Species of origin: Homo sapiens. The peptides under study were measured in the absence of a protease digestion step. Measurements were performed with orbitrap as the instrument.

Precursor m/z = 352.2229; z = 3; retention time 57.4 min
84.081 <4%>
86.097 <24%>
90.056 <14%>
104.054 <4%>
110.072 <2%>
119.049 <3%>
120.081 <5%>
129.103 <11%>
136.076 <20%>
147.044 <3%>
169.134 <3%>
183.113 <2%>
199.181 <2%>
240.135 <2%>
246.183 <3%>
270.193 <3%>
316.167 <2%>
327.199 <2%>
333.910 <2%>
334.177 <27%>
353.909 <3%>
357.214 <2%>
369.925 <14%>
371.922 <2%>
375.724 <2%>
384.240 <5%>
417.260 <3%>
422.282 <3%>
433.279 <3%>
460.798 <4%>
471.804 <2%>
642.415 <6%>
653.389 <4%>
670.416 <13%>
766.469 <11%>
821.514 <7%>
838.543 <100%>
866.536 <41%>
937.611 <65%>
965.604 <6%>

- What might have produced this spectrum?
  RLFPRPVVA
Reliability: high, 99%

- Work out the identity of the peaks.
  immonium L/I at 86.097, y1 at 90.056, immonium F at 120.081, b2 at 270.193, b5-NH3²⁺ at 327.199, b6-NH3²⁺ at 375.724, b6²⁺ at 384.240, b3 at 417.260, b5-NH3 at 653.389, b5 at 670.416, a7 at 838.543, b7 at 866.536, a8 at 937.611, b8 at 965.604

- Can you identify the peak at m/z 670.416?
  m/z: 670.416 | Ion: b5 | Description: the first 5 residues (RLFPR), charge 1+

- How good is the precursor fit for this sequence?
  The error is +2.0 ppm relative to the theoretical m/z of 352.2222.